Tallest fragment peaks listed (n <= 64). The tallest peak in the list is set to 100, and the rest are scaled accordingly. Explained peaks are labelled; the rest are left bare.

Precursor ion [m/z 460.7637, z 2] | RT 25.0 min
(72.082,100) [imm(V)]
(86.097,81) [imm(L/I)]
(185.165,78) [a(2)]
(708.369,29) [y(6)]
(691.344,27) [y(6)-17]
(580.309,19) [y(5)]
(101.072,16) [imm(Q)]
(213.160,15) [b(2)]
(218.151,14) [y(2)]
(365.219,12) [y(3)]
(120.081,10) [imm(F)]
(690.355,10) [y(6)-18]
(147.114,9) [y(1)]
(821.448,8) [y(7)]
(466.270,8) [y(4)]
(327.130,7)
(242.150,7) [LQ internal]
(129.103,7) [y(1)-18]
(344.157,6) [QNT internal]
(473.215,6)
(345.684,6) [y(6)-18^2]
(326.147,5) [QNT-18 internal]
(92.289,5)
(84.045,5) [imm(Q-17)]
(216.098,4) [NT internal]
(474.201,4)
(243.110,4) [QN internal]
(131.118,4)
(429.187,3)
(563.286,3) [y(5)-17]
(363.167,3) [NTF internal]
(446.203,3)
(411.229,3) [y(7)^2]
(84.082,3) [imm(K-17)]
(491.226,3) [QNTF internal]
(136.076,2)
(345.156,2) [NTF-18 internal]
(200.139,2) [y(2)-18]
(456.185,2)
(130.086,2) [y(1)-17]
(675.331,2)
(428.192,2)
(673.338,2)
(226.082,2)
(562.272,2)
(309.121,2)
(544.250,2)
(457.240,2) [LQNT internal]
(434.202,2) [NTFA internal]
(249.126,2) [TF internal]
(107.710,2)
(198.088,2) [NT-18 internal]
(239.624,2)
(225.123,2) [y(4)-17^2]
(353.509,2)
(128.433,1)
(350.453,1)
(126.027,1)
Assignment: VLQNTFAK (confidence 0.99)
Elemental formula: C42H69N11O12
Calculated mass: 919.5127 Da
Matched intensity: 89%
Backbone bonds with an ion: 7 of 7
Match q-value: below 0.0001
Organism: Gibberella zeae
Neutral mass: 919.513 Da
Residues whose order the peaks leave open: none

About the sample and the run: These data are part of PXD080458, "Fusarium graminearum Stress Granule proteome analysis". Sampled organism(s): Fusarium graminearum. Sample details: extract: stress granule-enriched fraction. Digestion of the proteins employed trypsin. The experiment used Q Exactive as its mass spectrometer.